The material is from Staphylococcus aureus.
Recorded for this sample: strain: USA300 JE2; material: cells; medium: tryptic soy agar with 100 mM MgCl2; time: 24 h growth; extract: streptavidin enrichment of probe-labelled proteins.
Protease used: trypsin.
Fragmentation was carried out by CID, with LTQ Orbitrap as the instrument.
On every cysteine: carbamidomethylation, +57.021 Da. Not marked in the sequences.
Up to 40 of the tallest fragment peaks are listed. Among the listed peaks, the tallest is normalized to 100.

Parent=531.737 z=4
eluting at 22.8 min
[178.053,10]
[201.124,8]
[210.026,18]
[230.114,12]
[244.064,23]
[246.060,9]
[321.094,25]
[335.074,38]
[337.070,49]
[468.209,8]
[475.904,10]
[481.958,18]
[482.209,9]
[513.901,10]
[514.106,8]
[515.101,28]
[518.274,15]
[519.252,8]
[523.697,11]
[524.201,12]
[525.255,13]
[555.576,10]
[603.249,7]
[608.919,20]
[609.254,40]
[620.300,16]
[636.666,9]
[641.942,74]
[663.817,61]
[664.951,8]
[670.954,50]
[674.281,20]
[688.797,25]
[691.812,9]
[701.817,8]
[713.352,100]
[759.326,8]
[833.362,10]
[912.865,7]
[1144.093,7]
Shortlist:
1) LSVCFDTCHTHDAGYNVK 90%
Chemical formula: C90H134N26O30S2; Explained intensity: 27%; Cleavages seen: 6 of 17; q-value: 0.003; Source protein: Probable endonuclease 4 (nfo, P63537); Location: 173-190; Species: Staphylococcus aureus
What each peak is:
* 641.942 = y16+++
* 670.954 = y17+++
* 609.254 = y15+++ isotope
* 608.919 = y15+++
* 555.576 = y14+++
* 201.124 = b2+
* 759.326 = y13++
* 701.817 = y12++
* 468.209 = y12+++